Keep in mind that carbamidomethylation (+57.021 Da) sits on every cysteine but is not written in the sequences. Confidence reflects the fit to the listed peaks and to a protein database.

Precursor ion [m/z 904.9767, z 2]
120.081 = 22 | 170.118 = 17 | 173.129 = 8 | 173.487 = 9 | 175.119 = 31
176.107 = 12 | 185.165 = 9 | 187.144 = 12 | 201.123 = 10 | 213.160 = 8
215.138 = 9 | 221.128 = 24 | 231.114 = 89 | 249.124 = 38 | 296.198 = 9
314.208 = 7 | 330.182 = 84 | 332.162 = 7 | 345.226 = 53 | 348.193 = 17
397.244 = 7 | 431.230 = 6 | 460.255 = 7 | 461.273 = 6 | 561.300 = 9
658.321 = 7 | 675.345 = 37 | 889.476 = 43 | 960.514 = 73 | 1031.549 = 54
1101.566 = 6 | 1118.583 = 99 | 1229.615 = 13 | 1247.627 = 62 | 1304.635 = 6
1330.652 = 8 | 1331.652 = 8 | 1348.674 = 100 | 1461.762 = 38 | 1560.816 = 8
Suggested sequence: FTVLTESAAK(hib)NTDAVR (confidence 90%)
PTMs: hydroxyisobutyrylation on K10; Chemical formula: C78H129N21O28; Monoisotopic mass: 1807.9316 Da; Mass error: +4.0 ppm; Matched intensity: 94%; Backbone bonds with an ion: 13 of 15; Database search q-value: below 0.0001; Protein: Neurofilament light polypeptide (Nefl, P08551); Organism: Mus musculus; Order not shown by the fragments: F1-T2, A14-V15
Assignments:
m/z 120.081: immonium F
m/z 173.129: internal TV-CO
m/z 175.119: y1
m/z 185.165: internal VL-CO
m/z 187.144: internal LT-CO
m/z 201.123: internal TV
m/z 213.160: internal VL
m/z 215.138: internal LT
m/z 221.128: a2
m/z 231.114: b2-H2O
m/z 249.124: b2
m/z 296.198: internal TVL-H2O
m/z 314.208: internal TVL
m/z 330.182: b3-H2O
m/z 345.226: y3
m/z 348.193: b3
m/z 460.255: y4
m/z 461.273: b4
m/z 561.300: y5
m/z 658.321: y6-NH3
m/z 675.345: y6
m/z 889.476: y7
m/z 960.514: y8
m/z 1031.549: y9
m/z 1101.566: y10-NH3
m/z 1118.583: y10
m/z 1229.615: y11-H2O
m/z 1247.627: y11
m/z 1330.652: y12-H2O
m/z 1331.652: y12-NH3
m/z 1348.674: y12
m/z 1461.762: y13
m/z 1560.816: y14

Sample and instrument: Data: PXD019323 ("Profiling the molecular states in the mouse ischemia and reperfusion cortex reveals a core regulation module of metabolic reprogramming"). Sample from Mus musculus. Protease: trypsin. Acquired on Q Exactive Plus with HCD.